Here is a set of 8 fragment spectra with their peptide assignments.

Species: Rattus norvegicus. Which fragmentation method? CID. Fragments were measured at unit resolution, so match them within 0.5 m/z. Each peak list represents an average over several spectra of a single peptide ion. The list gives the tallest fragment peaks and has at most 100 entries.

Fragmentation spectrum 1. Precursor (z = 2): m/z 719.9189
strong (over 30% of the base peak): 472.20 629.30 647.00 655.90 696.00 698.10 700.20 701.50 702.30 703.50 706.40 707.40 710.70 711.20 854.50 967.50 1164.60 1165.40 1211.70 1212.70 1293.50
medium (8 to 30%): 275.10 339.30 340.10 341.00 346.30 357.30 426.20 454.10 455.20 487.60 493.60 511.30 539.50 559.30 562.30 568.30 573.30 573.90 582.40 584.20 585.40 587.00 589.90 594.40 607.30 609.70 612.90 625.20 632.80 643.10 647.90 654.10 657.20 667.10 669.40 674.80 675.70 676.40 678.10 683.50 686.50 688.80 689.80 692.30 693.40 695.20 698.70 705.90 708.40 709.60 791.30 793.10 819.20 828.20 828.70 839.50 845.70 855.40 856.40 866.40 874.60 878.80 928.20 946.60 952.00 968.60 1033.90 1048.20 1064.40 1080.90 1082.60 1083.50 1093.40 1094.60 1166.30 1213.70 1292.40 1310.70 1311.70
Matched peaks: y2 = 275.10, y3 = 346.30, y5 = 594.40, y6 = 707.40, y7 = 854.50, y8 = 967.50, y9 = 1082.60, y10 = 1211.70, y11 = 1310.70, y11++ = 655.90, b3 = 357.30, b4 = 472.20, b5 = 585.40, b10 = 1164.60, b3-NH3 = 340.10, b4-NH3 = 455.20, b5-NH3 = 568.30, b11++ or y11-H2O++ = 647.00, parent-H2O++ = 710.70, y6 iso1 = 708.40, y7 iso1 = 855.40, y8 iso1 = 968.60, y10 iso1 = 1212.70, y11 iso1 = 1311.70
Putative peptide: KVEDLFLTFAKK
Conf.: 99%

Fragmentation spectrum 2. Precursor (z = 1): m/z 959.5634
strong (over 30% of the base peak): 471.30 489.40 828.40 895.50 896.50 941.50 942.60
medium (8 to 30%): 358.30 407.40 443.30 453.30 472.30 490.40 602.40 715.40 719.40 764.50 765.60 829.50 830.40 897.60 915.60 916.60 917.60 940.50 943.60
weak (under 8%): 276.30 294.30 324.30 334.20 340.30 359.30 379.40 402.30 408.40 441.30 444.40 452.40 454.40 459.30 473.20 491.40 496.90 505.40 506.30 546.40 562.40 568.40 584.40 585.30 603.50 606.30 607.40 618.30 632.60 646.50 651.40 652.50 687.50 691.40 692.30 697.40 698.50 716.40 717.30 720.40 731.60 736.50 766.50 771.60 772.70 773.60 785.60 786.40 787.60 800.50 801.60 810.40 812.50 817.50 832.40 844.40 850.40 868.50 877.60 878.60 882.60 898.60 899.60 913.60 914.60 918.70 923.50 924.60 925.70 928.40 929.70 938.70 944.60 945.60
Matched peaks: y4 = 489.40, y5 = 602.40, b3 = 358.30, b4 = 471.30, b7 = 828.40, b4-H2O = 453.30, a4 = 443.30, b6 or y6 = 715.40, parent-H2O = 941.50, b3 iso1 = 359.30, b4-H2O iso1 = 454.40, b4 iso1 = 472.30, y4 iso1 = 490.40, y5 iso1 = 603.50, b7 iso1 = 829.50
Putative peptide: M[Oxidation]PIIPFLL
Conf.: 99%

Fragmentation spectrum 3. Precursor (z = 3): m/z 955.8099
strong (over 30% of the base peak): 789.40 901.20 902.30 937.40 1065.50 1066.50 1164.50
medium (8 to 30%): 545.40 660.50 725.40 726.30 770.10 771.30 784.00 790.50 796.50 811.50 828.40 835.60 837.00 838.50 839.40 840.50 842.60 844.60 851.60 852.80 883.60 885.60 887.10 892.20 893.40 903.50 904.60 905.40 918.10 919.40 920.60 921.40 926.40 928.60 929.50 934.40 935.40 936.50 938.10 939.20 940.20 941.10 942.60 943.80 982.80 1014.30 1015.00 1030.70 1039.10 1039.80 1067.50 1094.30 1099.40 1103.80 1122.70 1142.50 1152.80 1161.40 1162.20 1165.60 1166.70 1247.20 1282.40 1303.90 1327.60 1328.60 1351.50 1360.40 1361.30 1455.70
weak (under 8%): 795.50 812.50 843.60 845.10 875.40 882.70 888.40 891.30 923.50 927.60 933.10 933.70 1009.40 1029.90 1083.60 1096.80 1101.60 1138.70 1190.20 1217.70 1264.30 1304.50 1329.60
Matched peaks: y5 = 545.40, y7 = 789.40, y9 = 1065.50, y10 = 1164.50, y11 = 1327.60, y12 = 1455.70, b6 = 726.30, b7 = 839.40, b9 = 1009.40, b14++ = 770.10, b15++ = 851.60, b16++ = 901.20, b18++ = 1039.10, b22++ = 1247.20, b24++ = 1360.40, b8-H2O = 934.40, y15++ or y23+++ = 885.60, y7 iso1 = 790.50, b7 iso1 = 840.50, y9 iso1 = 1066.50, y10 iso1 = 1165.60, y11 iso1 = 1328.60
Putative peptide: NPQKEEIIGSGEQQYVYIEDGDLIK
Conf.: 99%

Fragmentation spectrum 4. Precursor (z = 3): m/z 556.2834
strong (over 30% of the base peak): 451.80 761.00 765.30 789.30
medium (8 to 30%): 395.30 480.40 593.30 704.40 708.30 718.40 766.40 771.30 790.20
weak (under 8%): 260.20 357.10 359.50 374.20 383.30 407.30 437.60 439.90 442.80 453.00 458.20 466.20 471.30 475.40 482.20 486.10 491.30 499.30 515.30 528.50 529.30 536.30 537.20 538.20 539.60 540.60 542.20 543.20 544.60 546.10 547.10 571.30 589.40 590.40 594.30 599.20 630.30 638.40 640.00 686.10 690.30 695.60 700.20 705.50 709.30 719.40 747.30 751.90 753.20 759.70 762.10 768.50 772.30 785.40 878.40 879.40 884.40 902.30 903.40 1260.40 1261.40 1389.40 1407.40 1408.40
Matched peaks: y3 = 407.30, y4 = 536.30, y5 = 593.30, y6 = 708.30, y7 = 765.30, y7++ = 383.30, y8 = 878.40, y8++ = 439.90, y9++ = 475.40, y10++ = 539.60, b7 = 718.40, b8 = 789.30, b8++ = 395.30, b9 = 902.30, b9++ = 451.80, b10++ = 480.40, b13 = 1260.40, b14++ = 704.40, b15++ = 761.00, y7-H2O = 747.30, b8-H2O = 771.30, b9-H2O++ = 442.80, b10-H2O++ = 471.30, b15-H2O++ = 751.90, y5 iso1 = 594.30, y6 iso1 = 709.30, b7 iso1 = 719.40, y7 iso1 = 766.40, b8-H2O iso1 = 772.30, b8 iso1 = 790.20, y8 iso1 = 879.40, b9 iso1 = 903.40, b13 iso1 = 1261.40
Putative peptide: MGTSVLEALGDGEFIK
Conf.: 99%

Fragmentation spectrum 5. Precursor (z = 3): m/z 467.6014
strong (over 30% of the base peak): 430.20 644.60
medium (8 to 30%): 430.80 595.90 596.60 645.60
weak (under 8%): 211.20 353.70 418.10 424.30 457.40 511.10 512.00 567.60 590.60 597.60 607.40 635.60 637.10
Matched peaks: y9++ = 511.10, y11++ = 595.90, y12++ = 644.60, y12+++ = 430.20
Putative peptide: IPGLADKVFQGQK
Conf.: 99%

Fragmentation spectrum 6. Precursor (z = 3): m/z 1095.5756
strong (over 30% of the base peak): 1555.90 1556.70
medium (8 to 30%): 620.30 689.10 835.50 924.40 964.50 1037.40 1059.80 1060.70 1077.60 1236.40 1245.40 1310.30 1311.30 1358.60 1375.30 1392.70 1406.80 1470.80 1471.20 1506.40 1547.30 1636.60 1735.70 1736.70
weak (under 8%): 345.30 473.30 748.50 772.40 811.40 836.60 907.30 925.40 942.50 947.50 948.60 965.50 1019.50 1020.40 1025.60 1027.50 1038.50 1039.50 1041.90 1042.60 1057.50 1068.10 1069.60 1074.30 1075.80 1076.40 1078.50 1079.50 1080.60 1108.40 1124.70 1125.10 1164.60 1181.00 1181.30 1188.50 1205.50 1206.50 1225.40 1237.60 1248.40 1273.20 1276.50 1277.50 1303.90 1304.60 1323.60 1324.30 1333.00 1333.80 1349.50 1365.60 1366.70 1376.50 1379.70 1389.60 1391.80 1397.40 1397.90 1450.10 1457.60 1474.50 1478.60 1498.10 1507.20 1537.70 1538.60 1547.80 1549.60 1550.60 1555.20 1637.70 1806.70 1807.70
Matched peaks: y3 = 345.30, y4 = 473.30, y5 = 620.30, y6 = 748.50, y7 = 835.50, y8 = 964.50, y9 = 1077.60, y10 = 1206.50, y11 = 1277.50, y12 = 1391.80, y13 = 1478.60, y14 = 1549.60, y21++ = 1124.70, y22++ = 1181.00, y24++ = 1273.20, y25++ = 1323.60, b8 = 811.40, b9 = 924.40, b10 = 1037.40, b12 = 1236.40, b13 = 1365.60, b15 = 1537.70, b16 = 1636.60, b17 = 1735.70, b28++ = 1470.80, b29++ = 1506.40, b30++ = 1555.90, y10-H2O = 1188.50, b10-H2O = 1019.50, b27++ or y27-H2O++ = 1406.80, y7 iso1 = 836.60, b9 iso1 = 925.40, y8 iso1 = 965.50, b10 iso1 = 1038.50, y9 iso1 = 1078.50, b13 iso1 = 1366.70, b15 iso1 = 1538.60, y14 iso1 = 1550.60, b16 iso1 = 1637.70, b17 iso1 = 1736.70
Putative peptide: LINNAITALLAQEGDVVASNAELESQFQAVR
Conf.: 99%

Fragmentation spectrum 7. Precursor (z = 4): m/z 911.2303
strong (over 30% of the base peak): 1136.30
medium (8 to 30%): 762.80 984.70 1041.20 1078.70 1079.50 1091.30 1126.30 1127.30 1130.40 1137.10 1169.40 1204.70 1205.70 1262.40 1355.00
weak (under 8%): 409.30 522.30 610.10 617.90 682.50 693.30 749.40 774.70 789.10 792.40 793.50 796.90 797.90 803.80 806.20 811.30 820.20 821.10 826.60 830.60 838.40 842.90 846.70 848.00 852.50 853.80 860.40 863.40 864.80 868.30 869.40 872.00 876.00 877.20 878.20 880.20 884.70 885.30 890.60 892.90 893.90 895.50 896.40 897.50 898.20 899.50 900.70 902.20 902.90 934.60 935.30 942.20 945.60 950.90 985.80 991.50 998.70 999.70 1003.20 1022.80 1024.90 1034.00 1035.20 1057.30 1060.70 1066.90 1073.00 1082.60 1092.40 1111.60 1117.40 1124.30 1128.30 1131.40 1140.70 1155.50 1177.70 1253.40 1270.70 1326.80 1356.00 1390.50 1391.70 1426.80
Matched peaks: y6 = 682.50, y14++ = 762.80, y18++ = 984.70, y20++ = 1091.30, y23++ = 1204.70, y24++ = 1262.40, y26++ = 1355.00, y31+++ = 1041.20, y32+++ = 1078.70, y34+++ = 1136.30, y35+++ = 1169.40, b9 = 863.40, b10 = 934.60, b11 = 991.50
Putative peptide: HVGDLGNVAAGKDGVANVSIEDRVISLSGEHSIIGR
Conf.: 99%

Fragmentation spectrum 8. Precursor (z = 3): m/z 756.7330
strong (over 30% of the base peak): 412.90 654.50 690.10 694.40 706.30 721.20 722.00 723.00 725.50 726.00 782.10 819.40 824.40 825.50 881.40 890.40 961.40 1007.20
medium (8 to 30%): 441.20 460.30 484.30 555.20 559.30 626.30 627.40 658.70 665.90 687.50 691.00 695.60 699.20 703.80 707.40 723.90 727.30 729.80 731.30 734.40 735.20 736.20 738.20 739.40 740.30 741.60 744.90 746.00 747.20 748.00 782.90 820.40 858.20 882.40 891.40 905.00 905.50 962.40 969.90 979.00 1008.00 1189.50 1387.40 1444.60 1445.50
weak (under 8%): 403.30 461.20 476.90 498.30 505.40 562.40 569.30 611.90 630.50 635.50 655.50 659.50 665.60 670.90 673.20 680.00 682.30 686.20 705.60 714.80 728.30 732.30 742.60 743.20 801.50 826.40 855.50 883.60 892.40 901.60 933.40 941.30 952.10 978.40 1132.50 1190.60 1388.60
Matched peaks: y6 = 460.30, y7 = 559.30, y9 = 727.30, y10 = 824.40, y10++ = 412.90, y11 = 881.40, y11++ = 441.20, y15++ = 562.40, y17++ = 654.50, y18++ = 690.10, y19++ = 725.50, y20++ = 782.10, y23++ = 901.60, y25++ = 979.00, y26++ = 1007.20, b9 = 706.30, b10 = 819.40, b11 = 890.40, b12 = 961.40, b17++ = 658.70, b18++ = 694.40, b19 = 1444.60, b19++ = 723.00, b22++ = 855.50, b23++ = 905.00, y6 iso1 = 461.20, b9 iso1 = 707.40, b10 iso1 = 820.40, y10 iso1 = 825.50, y11 iso1 = 882.40, b11 iso1 = 891.40, b12 iso1 = 962.40, b19 iso1 = 1445.50
Putative peptide: GVVGPGPAAIAAPSGGGAGPPAVGGGGGR
Conf.: 99%